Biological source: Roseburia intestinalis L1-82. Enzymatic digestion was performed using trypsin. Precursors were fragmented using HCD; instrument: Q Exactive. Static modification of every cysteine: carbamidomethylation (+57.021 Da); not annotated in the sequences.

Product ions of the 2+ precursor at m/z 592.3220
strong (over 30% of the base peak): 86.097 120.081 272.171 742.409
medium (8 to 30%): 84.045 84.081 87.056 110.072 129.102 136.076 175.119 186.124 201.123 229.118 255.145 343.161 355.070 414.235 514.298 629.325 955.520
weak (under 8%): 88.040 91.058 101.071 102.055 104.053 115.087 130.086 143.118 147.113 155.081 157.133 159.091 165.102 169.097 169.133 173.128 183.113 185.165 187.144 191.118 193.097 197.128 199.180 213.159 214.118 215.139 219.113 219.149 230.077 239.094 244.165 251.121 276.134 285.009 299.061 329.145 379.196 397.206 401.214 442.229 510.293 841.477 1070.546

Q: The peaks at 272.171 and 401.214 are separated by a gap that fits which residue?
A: The gap is 129.043, which matches glutamate (E), residue mass 129.043.

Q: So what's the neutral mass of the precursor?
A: First m/z − 1.00728, then × 2: 1182.629 Da.

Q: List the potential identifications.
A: LDNVLDLEPR 99%

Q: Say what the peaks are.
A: [(84.045, "imm E-H2O"), (86.097, "imm L/I"), (87.056, "imm N"), (88.040, "imm D"), (102.055, "imm E"), (175.119, "y1"), (185.165, "internal VL-CO"), (186.124, "internal NV-CO"), (201.123, "a2"), (213.159, "internal VL"), (214.118, "internal NV"), (229.118, "b2"), (230.077, "internal DN"), (255.145, "y2-NH3"), (272.171, "y2"), (329.145, "internal DNV"), (343.161, "b3"), (401.214, "y3"), (414.235, "a4"), (442.229, "b4"), (514.298, "y4"), (629.325, "y5"), (742.409, "y6"), (841.477, "y7"), (955.520, "y8"), (1070.546, "y9")]

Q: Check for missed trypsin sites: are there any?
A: It has none.

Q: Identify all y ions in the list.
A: y1, y2, y3, y4, y5, y6, y7, y8 and y9.

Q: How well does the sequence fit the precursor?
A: Since the calculated m/z is 592.3195, the error works out to +4.2 ppm.